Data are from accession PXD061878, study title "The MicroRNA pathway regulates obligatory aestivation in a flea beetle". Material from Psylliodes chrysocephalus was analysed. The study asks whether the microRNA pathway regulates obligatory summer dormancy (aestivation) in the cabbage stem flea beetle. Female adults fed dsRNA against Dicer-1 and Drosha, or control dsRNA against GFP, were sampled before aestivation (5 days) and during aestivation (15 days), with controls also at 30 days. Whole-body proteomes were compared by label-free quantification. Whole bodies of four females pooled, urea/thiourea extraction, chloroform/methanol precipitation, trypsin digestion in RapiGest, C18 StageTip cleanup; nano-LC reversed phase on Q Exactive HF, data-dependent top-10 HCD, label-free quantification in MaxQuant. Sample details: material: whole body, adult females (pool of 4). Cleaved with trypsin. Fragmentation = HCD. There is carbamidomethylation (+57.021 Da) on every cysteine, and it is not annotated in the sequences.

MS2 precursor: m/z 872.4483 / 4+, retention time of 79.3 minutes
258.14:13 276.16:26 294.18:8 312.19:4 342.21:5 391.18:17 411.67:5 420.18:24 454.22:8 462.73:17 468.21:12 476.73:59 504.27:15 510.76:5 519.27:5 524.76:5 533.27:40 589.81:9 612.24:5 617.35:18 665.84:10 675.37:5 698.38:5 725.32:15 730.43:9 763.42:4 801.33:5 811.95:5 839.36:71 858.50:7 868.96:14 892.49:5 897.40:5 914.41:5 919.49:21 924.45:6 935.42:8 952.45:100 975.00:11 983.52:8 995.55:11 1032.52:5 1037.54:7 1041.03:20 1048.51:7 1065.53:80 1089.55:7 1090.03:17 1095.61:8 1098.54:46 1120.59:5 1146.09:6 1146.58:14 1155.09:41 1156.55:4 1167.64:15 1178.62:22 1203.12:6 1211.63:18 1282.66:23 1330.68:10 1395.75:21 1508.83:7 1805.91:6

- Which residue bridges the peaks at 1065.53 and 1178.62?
  The distance between the peaks is 113.09, which fits the residue mass of leucine or isoleucine (L/I), 113.08.

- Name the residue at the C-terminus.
  Lysine (K)

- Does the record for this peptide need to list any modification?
  Modifications to report: none.

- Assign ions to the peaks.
    276.16 y2 +EK
  391.18 y3 +D
  504.27 y4 +L
  617.35 y5 +L
  730.43 y6 +I
  995.55 y8 +HQ
  1167.64 y10 +TA
  1282.66 y11 +D
  1395.75 y12 +L
  698.38 y12^2
  1508.83 y13 +L
  811.95 y14^2 +N
  868.96 y15^2 +N
  919.49 y16^2 +T
  983.52 y17^2 +Q
  1041.03 y18^2 +D
  1098.54 y19^2 +D
  1155.09 y20^2 +L
  1211.63 y21^2 +I
  612.24 b6
  725.32 b7 +I
  839.36 b8 +N
  420.18 b8^2
  952.45 b9 +L
  476.73 b9^2
  1065.53 b10 +L
  533.27 b10^2
  1178.62 b11 +I
  589.81 b11^2
  258.14 y2-H2O
  975.00 y17-NH3^2
  1032.52 y18-NH3^2
  1089.55 y19-H2O^2
  1090.03 y19-NH3^2
  1146.58 y20-NH3^2
  1203.12 y21-NH3^2
  411.67 b8-NH3^2
  935.42 b9-NH3
  468.21 b9-NH3^2
  1048.51 b10-NH3
  524.76 b10-NH3^2
  924.45 b17-NH3^2
  1037.54 a10

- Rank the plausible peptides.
  NSAHSDINLLILDDQTNNLLDTAHQILLDEK
Confidence: confident, 99%

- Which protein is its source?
  Glucosylceramidase (PSYICH_LOCUS5374, A0A9P0CJM0), residues 291 to 321.

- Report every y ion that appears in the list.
  y2, y3, y4, y5, y6, y8, y10, y11, y12, y13, y14, y15, y16, y17, y18, y19, y20 and y21.

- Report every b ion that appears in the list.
  b6, b7, b8, b9, b10 and b11.

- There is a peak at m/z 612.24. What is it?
  What appears at m/z 612.24 is b6, namely the first 6 residues (NSAHSD), charge 1+.